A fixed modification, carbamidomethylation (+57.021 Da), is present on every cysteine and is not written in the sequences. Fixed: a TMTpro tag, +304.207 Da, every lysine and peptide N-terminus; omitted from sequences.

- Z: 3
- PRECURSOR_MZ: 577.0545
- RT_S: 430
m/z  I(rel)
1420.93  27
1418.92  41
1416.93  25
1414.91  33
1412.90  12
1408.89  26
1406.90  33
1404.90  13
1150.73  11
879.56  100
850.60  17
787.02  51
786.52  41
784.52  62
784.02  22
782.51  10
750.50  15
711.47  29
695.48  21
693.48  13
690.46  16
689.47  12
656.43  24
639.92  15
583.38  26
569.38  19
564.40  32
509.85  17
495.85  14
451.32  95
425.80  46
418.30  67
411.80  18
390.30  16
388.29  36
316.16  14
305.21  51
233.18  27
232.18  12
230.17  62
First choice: LKPAFIK
Est. probability: 0.90
Intensity explained: 46%
Fragment ions: 451.32 = y1 | 564.40 = y2 | 711.47 = y3 | 782.51 = y4 | 879.56 = y5 | 656.43 = y6^2 | 418.30 = b1 | 850.60 = b2 | 425.80 = b2^2 | 509.85 = b4^2 | 583.38 = b5^2 | 639.92 = b6^2 | 390.30 = a1 | 316.16 = int. PAF | 305.21 = intact tag

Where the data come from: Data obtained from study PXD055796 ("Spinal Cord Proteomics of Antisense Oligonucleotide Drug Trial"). Taxonomy: Homo sapiens. Experimental condition: run type: fraction series; material: spinal cord tissue; extract: high-pH reversed-phase peptide fraction; fraction: 60. The protease used was trypsin. Recorded with HCD fragmentation (instrument: Orbitrap Astral).